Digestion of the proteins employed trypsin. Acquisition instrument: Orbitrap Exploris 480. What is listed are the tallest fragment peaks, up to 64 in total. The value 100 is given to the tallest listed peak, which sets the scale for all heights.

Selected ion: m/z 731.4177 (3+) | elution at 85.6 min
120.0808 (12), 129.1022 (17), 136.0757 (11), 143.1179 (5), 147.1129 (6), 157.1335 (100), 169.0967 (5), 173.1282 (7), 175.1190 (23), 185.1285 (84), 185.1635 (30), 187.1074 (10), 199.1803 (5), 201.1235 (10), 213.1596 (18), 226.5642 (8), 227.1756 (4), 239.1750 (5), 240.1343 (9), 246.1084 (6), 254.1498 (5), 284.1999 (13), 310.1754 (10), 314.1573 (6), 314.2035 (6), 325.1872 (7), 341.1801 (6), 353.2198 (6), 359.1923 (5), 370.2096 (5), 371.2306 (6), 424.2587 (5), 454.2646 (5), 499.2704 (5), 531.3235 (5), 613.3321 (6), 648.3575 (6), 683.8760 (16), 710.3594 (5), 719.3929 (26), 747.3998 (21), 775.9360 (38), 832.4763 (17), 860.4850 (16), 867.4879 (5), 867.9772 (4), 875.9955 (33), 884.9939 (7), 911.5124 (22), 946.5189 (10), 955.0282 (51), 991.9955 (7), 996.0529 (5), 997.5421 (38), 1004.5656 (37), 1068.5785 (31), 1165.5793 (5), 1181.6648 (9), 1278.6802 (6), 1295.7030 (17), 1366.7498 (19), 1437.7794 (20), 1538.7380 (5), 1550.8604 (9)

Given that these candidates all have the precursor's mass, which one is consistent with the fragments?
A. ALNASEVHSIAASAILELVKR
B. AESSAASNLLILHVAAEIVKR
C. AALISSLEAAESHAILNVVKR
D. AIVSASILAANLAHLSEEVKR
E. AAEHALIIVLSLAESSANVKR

Best fit: D

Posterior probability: 99%
Ion assignments:
157.13,a2+
169.10,int VS-H2O
173.13,int SI-CO
175.12,y1+
185.13,b2+
185.16,int IV-CO
187.11,int VS
199.18,int IL-CO
201.12,int SI
213.16,int IV
227.18,int IL
246.11,int SAS
284.20,b3+
353.22,b4-H2O+
359.19,int SASI
370.21,int LAAN
371.23,b4+
424.26,b5-H2O+
499.27,y8++
531.32,y4+
648.36,y11++
683.88,y12++
719.39,y13++
747.40,y6+
775.94,y14++
832.48,y15++
860.49,y7+
867.49,y16-NH3++
876.00,y16++
911.51,y17++
946.52,y18-NH3++
955.03,y18++
996.05,y19-NH3++
997.54,y8+
1004.57,y19++
1068.58,y9+
1181.66,y10+
1278.68,y11-NH3+
1295.70,y11+
1366.75,y12+
1437.78,y13+
1550.86,y14+